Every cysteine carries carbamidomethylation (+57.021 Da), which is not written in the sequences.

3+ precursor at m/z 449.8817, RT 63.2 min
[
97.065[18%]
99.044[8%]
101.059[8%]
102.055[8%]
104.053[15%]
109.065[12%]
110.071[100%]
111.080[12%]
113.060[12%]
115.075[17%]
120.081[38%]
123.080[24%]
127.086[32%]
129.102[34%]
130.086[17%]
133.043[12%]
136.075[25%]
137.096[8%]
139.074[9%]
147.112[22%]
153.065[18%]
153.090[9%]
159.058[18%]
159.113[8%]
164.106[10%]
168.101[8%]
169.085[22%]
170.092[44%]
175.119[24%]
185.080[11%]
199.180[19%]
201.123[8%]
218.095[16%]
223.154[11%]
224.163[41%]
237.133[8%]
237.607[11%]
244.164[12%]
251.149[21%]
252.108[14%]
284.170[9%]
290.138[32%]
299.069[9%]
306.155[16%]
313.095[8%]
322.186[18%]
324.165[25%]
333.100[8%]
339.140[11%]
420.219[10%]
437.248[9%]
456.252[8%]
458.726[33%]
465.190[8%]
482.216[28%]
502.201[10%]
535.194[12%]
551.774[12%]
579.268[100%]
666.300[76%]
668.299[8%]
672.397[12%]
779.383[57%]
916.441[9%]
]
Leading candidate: NMSVHLSPCFR (prob. 99%)
Molecular formula: C57H90N18O16S2 | Backbone bonds with an ion: 8 of 10 | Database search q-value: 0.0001 | Order not shown by the fragments: N1-M2, S3-V4
Labelled peaks:
imm M: 104.05
imm H: 110.07
imm F: 120.08
imm C(cam): 133.04
y1: 175.12
int LS: 201.12
a2: 218.10
int HL-CO: 223.15
int VH: 237.13
int HL: 251.15
y4 2+: 290.14
int SVH-H2O: 306.16
y2: 322.19
int SVH: 324.17
int SVHL: 437.25
y7 2+: 458.73
y3-NH3: 465.19
y3: 482.22
y9 2+: 551.77
y4: 579.27
y5: 666.30
y6: 779.38
y7: 916.44

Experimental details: The sample under study is from Mus musculus. The sample: material: embryonic stem cells. Cleaved with trypsin. Run on Q Exactive Plus.